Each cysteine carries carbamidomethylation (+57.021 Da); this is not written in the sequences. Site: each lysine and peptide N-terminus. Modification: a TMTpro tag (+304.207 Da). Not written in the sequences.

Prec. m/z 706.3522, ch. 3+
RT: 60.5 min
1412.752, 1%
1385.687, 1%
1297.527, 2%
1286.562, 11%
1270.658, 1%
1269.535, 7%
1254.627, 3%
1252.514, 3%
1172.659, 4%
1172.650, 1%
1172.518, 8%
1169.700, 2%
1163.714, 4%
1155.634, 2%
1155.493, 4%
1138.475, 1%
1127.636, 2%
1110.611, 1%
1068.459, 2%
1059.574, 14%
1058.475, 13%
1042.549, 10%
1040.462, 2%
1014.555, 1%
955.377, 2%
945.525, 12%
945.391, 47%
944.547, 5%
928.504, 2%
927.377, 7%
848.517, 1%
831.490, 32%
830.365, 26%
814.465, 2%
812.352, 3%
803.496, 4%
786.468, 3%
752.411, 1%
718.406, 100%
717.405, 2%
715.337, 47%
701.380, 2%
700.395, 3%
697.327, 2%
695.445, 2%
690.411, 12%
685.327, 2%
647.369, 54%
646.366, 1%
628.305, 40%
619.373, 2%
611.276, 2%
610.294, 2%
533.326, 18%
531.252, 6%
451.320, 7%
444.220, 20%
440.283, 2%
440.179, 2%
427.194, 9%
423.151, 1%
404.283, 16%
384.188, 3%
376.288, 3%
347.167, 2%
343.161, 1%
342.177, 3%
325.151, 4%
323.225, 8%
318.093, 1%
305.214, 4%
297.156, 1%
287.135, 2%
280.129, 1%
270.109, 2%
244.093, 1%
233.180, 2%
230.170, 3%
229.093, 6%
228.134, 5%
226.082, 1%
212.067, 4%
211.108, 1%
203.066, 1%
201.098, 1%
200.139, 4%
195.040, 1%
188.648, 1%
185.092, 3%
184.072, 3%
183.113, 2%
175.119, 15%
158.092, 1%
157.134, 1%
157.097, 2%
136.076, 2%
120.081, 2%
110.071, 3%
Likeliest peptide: VENALNNLDDSPSPGDR
Match confidence: 99%
Elemental formula: C81[13C]7H142N24[15N]2O34
Theoretical neutral mass: 2116.0357 Da
Mass error: -0.5 ppm
Matched intensity: 87%
Bond coverage: 15 of 16
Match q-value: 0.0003
From protein: Protein Shroom2 (Shroom2, Q7TP36)
Taxon: Rattus norvegicus
Order not fixed by the main ion series: G15-D16
Explained peaks:
  718.406 b4+
  647.369 b3+
  945.391 y9+
  715.337 y7+
  628.305 y6+
  831.490 b5+
  830.365 y8+
  444.220 y4+
  533.326 b2+
  404.283 b1+
  175.119 y1+
  1059.574 b7+
  1058.475 y10+
  690.411 a4+
  945.525 b6+
  1286.562 y12+
  1042.549 b7-NH3+
  427.194 y4-NH3+
  1172.518 y11+
  1269.535 y12-NH3+
  927.377 y9-H2O+
  229.093 NN internal
  531.252 y5+
  228.134 LN internal
  1172.659 b8+
  1155.493 y11-NH3+
  803.496 a5+
  305.214 cleaved tag
  200.139 LN-CO internal
  812.352 y8-H2O+
  700.395 b4-H2O+
  376.288 a1+
  185.092 SP internal
  342.177 LNN internal
  1155.634 b8-NH3+
  157.097 SP-CO internal
  619.373 a3+
  611.276 y6-NH3+
  610.294 y6-H2O+
  814.465 b5-NH3+
  928.504 b6-NH3+
  270.109 PGD internal
  1040.462 y10-H2O+
  697.327 y7-H2O+
  701.380 b4-NH3+
  347.167 y3+
  226.082 EN-H2O internal
  201.098 NN-CO internal
  1270.658 b9-NH3+
  244.093 EN internal
  158.092 y1-NH3+
  203.066 DS internal
  318.093 DDS internal
  1385.687 b10-NH3+
  343.161 NLD internal

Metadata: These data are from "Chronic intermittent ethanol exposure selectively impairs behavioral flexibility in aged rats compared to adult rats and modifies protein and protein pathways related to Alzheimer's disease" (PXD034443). The material is from Rattus norvegicus. Recorded for this sample: material: hippocampus; time: aged (70 weeks old at start); tmt mix: ethanol gavage and water gavage rats; fraction: 13. The digest was prepared with trypsin. Acquired on Q Exactive HF.